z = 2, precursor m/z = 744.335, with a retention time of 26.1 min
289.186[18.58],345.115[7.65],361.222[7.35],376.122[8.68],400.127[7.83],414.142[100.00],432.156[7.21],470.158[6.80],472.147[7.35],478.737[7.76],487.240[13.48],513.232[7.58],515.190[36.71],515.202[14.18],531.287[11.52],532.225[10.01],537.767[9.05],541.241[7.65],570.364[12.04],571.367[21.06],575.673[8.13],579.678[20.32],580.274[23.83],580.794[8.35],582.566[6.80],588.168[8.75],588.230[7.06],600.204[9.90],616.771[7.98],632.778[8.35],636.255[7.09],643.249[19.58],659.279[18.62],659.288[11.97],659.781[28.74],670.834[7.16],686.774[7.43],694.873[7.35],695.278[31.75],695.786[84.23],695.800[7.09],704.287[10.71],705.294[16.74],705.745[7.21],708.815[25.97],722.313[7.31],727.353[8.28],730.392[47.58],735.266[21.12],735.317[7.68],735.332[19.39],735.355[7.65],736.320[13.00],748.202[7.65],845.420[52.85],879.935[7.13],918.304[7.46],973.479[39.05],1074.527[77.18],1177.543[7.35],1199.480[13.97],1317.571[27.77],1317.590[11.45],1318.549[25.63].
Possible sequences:
- AVY(+79.97)TQDC(+57.02)PLAAAK [0.99]
Modifications: phosphorylation on Y3 and carbamidomethylation on C7
Share of listed intensity explained: 48%
Bond coverage: 8 of 12
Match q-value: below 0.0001
Precursor neutral mass: 1486.655 Da
Order not shown by the fragments: P8-A10, A11-K13
Peaks accounted for: b(3) = 414.142 | y(10) = 1074.527 | y(8) = 845.420 | y(7) = 730.392 | y(9) = 973.479 | b(4) = 515.190 | y(11)++ isotope = 659.781 | y(12)++ = 708.815 | b(5) = 643.249 | precursor-H2O++ = 735.332 | y(11)++ = 659.279 | y(3) = 289.186 | b(10) = 1199.480 | y(9)++ = 487.240 | y(6) = 570.364 | y(10)++ = 537.767 | Y(+79.97)TQD internal = 588.168 | b(7) = 918.304

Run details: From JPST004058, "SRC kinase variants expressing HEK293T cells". The sample was prepared from Homo sapiens. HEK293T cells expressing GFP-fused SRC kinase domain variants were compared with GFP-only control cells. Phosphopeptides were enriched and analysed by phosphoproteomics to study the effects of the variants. Conditions of this sample: strain: HEK293T; material: cell lysate; extract: TiO2 phosphopeptide enrichment. The proteins had been digested by trypsin.